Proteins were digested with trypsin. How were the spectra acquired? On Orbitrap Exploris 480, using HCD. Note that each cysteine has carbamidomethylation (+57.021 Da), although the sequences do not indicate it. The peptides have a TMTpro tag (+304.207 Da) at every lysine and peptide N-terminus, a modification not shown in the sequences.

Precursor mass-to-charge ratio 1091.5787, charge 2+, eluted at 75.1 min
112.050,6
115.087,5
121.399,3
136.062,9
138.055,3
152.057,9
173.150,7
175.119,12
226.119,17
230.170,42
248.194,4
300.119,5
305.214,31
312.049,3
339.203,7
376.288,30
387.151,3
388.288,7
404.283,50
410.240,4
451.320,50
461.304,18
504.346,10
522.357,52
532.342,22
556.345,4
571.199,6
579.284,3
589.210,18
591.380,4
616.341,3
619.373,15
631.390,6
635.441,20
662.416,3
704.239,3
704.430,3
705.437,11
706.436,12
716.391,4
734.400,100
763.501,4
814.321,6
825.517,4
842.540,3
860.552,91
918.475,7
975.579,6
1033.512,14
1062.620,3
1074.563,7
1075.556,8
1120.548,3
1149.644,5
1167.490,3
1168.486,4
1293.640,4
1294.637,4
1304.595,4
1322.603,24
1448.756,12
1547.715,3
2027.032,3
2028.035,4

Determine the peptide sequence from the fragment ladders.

Precursor m/z 1091.5787 at 2+ works out to 2181.143 Da neutral mass.

With water plus a proton (19.018) as the starting point, the y ladder from the C-terminus reads:
y1 451.320: +432.302 = K(+304.21)
y2 522.357: +71.037 = A
y3 635.441: +113.084 = L/I
y4 763.501: +128.060 = Q
y5 860.552: +97.051 = P
y6 975.579: +115.027 = D
y7 1062.620: +87.041 = S
y8 1149.644: +87.024 = S
y? 1448.756: +299.112 = a stretch that the mass alone does not identify
Final y -> MH+: 733.39 = a stretch that the mass alone does not identify

Stepping through the b ions from the N-terminus, beginning from a proton (1.007):
b1 404.283: +403.276 = V with the terminal +304.21
b2 461.304: +57.021 = G
b3 532.342: +71.038 = A
b4 619.373: +87.031 = S
b5 734.400: +115.027 = D
b? 1033.512: +299.112 = a stretch that the mass alone does not identify
b? 1120.548: +87.036 = S
b? 1322.603: +202.055 = tentatively D + S, order unknown
b? 1547.715: +225.112 = tentatively P + Q, order unknown
Between the last b ion and the whole peptide (MH+ - H2O): 616.42 = a stretch that the mass alone does not identify

The steps fix VGASD[299.112]SSDPQLAK, where a mass stands for residues that they leave open. L is written for L/I.

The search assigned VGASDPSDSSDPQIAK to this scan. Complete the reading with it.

The gap of 299.112 is PSD, calculated 299.112.
Whole peptide: calculated 2181.141 Da, measured 2181.143.

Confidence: 99%
Interpreted peaks: 226.119 (PQ internal); 300.119 (SDP internal); 305.214 (tag ion); 339.203 (PQI internal); 376.288 (a1); 387.151 (SDPS internal); 404.283 (b1); 410.240 (PQIA internal); 451.320 (y1); 461.304 (b2); 504.346 (a3); 522.357 (y2); 532.342 (b3); 589.210 (PSDSSD internal); 591.380 (a4); 619.373 (b4); 635.441 (y3); 716.391 (b5-H2O); 734.400 (b5); 763.501 (y4); 860.552 (y5); 975.579 (y6); 1033.512 (b8); 1062.620 (y7); 1120.548 (b9); 1149.644 (y8); 1304.595 (b11-H2O); 1322.603 (b11); 1448.756 (y11); 1547.715 (b13)